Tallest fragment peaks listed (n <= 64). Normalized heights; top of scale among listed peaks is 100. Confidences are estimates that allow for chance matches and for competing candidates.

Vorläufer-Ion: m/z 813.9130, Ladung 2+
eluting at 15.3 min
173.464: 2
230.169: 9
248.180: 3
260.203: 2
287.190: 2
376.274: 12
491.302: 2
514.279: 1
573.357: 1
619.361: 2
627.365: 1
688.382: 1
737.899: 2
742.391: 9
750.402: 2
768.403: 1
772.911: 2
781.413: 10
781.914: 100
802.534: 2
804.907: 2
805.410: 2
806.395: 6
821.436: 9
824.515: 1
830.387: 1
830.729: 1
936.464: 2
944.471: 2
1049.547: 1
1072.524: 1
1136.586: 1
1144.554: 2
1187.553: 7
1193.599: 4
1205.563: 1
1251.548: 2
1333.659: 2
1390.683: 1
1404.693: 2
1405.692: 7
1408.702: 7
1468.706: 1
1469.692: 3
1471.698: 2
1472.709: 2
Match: (tmt)-GM(ox)GSIDAMQDK(tmt) - almost certain, 99%
Mods: a TMT 6/10/11-plex tag on the N-terminus, oxidation on M2 and a TMT 6/10/11-plex tag on K11; Molecular formula: C61[13C]8H117N15[15N]2O23S2; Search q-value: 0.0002
Fragment ions:
376.274	y1
491.302	y2
619.361	y3
750.402	y4
821.436	y5
936.464	y6
1049.547	y7
1136.586	y8
1193.599	y9
287.190	b1
806.395	b6
1251.548	b10
514.279	b4-CH4SO
627.365	b5-CH4SO
742.391	b6-CH4SO
944.471	b8-CH4SO
1072.524	b9-CH4SO
1187.553	b10-CH4SO
781.914	precursor-CH4SO++
804.907	precursor-H2O++
230.169	intact tag
805.410	precursor-H2O++ iso1

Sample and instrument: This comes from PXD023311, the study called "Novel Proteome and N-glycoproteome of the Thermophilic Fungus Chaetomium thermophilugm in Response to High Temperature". Sample organism: Thermochaetoides thermophila. Experimental condition: strain: CGMCC 3.17990; material: mycelium; medium: CCM medium; time: 3 days growth; temperature: 30, 50 and 55 °C mixed in one TMT set; fraction: 10. The peptides result from digestion with trypsin. Instrument: Q Exactive Plus, HCD.